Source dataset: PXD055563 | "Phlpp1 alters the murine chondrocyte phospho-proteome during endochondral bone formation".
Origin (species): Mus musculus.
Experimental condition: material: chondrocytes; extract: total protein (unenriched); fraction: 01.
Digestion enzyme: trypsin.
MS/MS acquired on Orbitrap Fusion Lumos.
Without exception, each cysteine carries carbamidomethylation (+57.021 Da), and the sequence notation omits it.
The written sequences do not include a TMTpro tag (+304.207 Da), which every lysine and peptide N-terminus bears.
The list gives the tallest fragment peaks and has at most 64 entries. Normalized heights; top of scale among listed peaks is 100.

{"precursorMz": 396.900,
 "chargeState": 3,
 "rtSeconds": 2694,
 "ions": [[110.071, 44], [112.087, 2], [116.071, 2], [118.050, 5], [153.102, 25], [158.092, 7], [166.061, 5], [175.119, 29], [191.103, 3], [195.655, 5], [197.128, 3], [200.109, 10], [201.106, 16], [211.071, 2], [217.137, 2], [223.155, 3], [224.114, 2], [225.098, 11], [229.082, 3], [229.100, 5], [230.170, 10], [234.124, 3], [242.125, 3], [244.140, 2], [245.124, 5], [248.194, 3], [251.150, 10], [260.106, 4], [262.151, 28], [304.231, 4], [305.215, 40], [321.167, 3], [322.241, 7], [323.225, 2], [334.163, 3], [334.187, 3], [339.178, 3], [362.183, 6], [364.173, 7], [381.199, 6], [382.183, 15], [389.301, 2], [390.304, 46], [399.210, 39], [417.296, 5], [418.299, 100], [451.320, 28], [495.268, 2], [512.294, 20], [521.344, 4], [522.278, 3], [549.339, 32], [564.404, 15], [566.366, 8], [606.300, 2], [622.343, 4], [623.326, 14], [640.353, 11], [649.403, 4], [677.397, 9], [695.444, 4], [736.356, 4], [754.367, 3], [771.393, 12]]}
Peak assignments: y1 +R 175.119, y2 +S 262.151, y3 +H 399.210, y3++ 200.109, y4 +I 512.294, y5 +Q 640.353, y6 +M 771.393, b1 +I 418.299, b2 +M 549.339, b3 +Q 677.397, y1-NH3 158.092, y2-H2O 244.140, y2-NH3 245.124, y3-H2O 381.199, y3-NH3 382.183, y3-H2O++ 191.103, y4-NH3 495.268, y5-H2O 622.343, y5-NH3 623.326, y6-NH3 754.367, a1 390.304, a2 521.344, a3 649.403, int(IH-CO) 223.155, int(HS) 225.098, int(IH) 251.150, int(MQ) 260.106, imm(H) 110.071, imm(R-NH3) 112.087, cleaved tag 305.215
Proposed peptide: IMQIHSR
Probability correct: 0.99
Chemical formula: C45[13C]7H90N14[15N]2O13S; Bonds covered: 6 of 6; Stretches of unproven order: none